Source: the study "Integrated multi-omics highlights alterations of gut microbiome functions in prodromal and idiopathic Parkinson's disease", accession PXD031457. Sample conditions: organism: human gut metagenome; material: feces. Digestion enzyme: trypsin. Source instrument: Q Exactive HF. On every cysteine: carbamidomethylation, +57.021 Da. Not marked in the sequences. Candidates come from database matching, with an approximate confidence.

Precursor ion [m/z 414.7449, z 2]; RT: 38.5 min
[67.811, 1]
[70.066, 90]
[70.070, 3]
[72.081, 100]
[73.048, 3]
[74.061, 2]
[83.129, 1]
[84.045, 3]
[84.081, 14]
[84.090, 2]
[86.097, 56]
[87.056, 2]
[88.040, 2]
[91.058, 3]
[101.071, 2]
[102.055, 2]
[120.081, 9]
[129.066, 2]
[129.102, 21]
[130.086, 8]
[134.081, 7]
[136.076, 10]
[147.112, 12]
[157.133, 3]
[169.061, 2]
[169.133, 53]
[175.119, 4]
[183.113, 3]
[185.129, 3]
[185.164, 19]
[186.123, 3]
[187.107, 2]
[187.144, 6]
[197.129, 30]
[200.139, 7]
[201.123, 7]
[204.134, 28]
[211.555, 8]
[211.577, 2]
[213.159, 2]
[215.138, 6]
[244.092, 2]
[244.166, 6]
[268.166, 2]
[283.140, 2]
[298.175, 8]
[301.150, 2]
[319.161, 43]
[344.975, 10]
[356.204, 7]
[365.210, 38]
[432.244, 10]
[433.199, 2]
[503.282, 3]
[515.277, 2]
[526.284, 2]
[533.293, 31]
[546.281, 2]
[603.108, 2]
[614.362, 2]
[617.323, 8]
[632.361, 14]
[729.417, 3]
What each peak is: imm P (70.066), imm V (72.081), imm T (74.061), imm K-NH3 (84.081), imm L/I (86.097), y1-H2O (129.102), y1-NH3 (130.086), y1 (147.112), a2 (169.133), internal VT-H2O (183.113), y2-H2O (186.123), y2-NH3 (187.107), internal TI-CO (187.144), b2 (197.129), internal VT (201.123), y2 (204.134), internal TI (215.138), internal PVT (298.175), y3-H2O (301.150), y3 (319.161), y7-H2O²⁺ (356.204), y7²⁺ (365.210), y4 (432.244), y5-H2O (515.277), internal PVTIN(deam) (526.284), y5 (533.293), y6 (632.361), y7 (729.417)
Likeliest peptide: VPVTIN(deam)GK
Certainty: 0.99
Chemical formula: C37H65N9O12
Calculated monoisotopic mass: 827.4753 Da
Mass error: -0.0 ppm
Share of listed intensity explained: 81%
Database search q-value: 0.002
Residues the ladder does not order: none